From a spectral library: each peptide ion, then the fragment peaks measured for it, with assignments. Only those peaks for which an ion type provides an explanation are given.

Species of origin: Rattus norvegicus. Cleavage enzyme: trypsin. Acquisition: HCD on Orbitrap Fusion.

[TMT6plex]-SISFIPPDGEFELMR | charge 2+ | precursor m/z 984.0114
120.08,1496[immonium F] 158.09,689[y1-NH3+] 175.12,2829[y1+]
230.17,4382[tag ion] 277.12,1565[internal EF] 289.13,1115[y2-NH3+]
289.21,2204[a1+] 306.16,704[y2+] 310.14,915[internal PPD]
317.20,5683[b1+] 367.16,777[internal PPDG] 399.15,1365[internal PDGE]
402.29,2373[a2+] 419.24,2038[y3+] 430.29,3613[b2+]
463.18,789[internal GEFE] 489.32,1482[a3+] 496.20,2331[internal PPDGE]
499.31,2507[b3-H2O+] 517.32,9999[b3+] 636.39,5478[a4+]
643.27,965[internal PPDGEF] 646.38,2754[b4-H2O+] 664.39,6640[b4+]
675.26,682[internal PDGEFE] 695.36,2192[y5+] 749.48,1319[a5+]
777.47,2627[b5+] 881.42,8910[y7+] 996.45,911[y8+]
1093.50,1181[y9+] 1173.52,1004[y10-NH3+] 1190.55,4282[y10+]
ID confidence: 0.99

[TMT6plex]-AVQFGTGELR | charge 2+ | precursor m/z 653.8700
120.08,1194[immonium F] 158.09,2136[y1-NH3+] 175.12,6710[y1+]
230.17,8089[tag ion] 271.18,2420[y2-NH3+] 273.21,4006[a1+]
288.20,9999[y2+] 301.21,7323[b1+] 372.28,1995[a2+]
400.28,5383[b2+] 474.27,681[y4+] 500.34,1184[a3+]
528.34,7832[b3+] 615.31,825[y6-NH3+] 632.34,1876[y6+]
644.87,930[parent-H2O++] 647.41,1200[a4+] 675.40,2585[b4+]
732.42,2936[b5+] 779.40,2942[y7+] 805.48,742[a6+]
833.47,1526[b6+] 890.44,1117[y8-NH3+] 890.49,2156[b7+]
907.46,2664[y8+] 991.54,2078[a8+] 1006.53,3812[y9+]
1019.54,5062[b8+]
ID confidence: 0.99

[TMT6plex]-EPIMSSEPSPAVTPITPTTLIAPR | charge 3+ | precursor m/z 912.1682
141.10,3798[internal PA-CO] 157.10,1583[internal PS-CO] 169.10,4777[internal PA]
175.12,2154[y1+] 183.15,6303[internal PI-CO] 185.09,1886[internal PS]
199.11,1642[internal TP] 211.14,2280[internal PI] 230.17,9276[tag ion]
268.17,2389[internal PAV] 272.17,2258[y2+] 282.14,2695[internal PSP]
312.19,2408[internal TPI] 331.22,3137[a1+] 353.18,1871[internal PSPA]
359.21,7367[b1+] 369.21,1748[internal PAVT] 413.24,2148[internal TPIT]
456.27,1960[b2+] 541.36,2469[a3+] 569.35,6591[b3+]
700.39,4580[b4+] 787.42,3293[b5+] 856.44,3283[b6-H2O+]
868.53,6850[y8+] 874.45,2585[b6+] 969.57,3352[y9+]
975.50,3139[a7+] 985.49,2282[b7-H2O+] 1003.50,8246[b7+]
1179.71,9999[y11+] 1187.58,1734[b9+] 1280.76,1959[y12+]
ID confidence: 0.99

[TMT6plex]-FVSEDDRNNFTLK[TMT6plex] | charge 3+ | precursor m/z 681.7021
120.08,1741[immonium F] 230.17,9999[tag ion] 349.24,2256[a1+]
376.28,4846[y1+] 377.24,4763[b1+] 448.31,952[a2+]
476.31,2800[b2+] 489.36,3420[y2+] 539.77,643[b7++]
561.34,3220[y7++] 563.34,1481[b3+] 590.41,3266[y3+]
618.85,4714[y8++] 676.36,889[y9++] 692.38,1556[b4+]
737.48,1372[y4+] 807.41,4299[b5+] 833.93,749[y12++]
834.43,1080[y12++ isotope] 851.52,706[y5+] 922.44,2054[b6+]
965.56,887[y6+] 1061.52,660[b7-NH3+]
ID confidence: 0.99

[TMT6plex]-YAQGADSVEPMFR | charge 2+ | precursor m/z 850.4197
120.08,1213[immonium F] 158.09,1044[y1-NH3+] 175.12,2878[y1+]
201.11,1627[internal PM-CO] 229.10,1550[internal PM] 230.17,9999[tag ion]
305.16,2286[y2-NH3+] 322.19,629[y2+] 365.24,2900[a1+]
376.17,776[internal PMF] 393.23,3979[b1+] 436.20,868[y3-NH3+]
436.28,1007[a2+] 464.27,2329[b2+] 533.25,2976[y4-NH3+]
550.28,7778[y4+] 564.33,705[a3+] 592.33,1938[b3+]
649.35,1609[b4+] 720.39,848[b5+] 835.41,3276[b6+]
865.42,4121[y7+] 904.44,966[b7-H2O+] 922.45,2413[b7+]
993.52,644[a8+] 1021.51,702[b8+] 1108.51,1117[y10+]
1150.56,1040[b9+] 1307.60,922[y12+]
ID confidence: 0.99

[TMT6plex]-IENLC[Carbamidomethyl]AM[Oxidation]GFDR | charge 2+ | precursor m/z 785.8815
120.08,1523[immonium F] 158.09,918[y1-NH3+] 175.12,6020[y1+]
230.17,9999[tag ion] 273.12,1579[y2-NH3+] 315.26,2920[a1+]
343.25,2286[b1+] 444.30,770[a2+] 472.30,2759[b2+]
494.24,1899[y4+] 558.35,951[a3+] 577.27,658[y5-CH4SO+]
586.34,4641[b3+] 648.31,724[y6-CH4SO+] 671.43,1736[a4+]
699.42,3059[b4+] 753.88,5063[parent-CH4SO++] 808.34,627[y7-CH4SO+]
831.46,1017[a5+] 859.45,2140[b5+] 921.42,657[y8-CH4SO+]
930.49,1077[b6+] 1035.47,1555[y9-CH4SO+] 1164.51,1919[y10-CH4SO+]
ID confidence: 0.99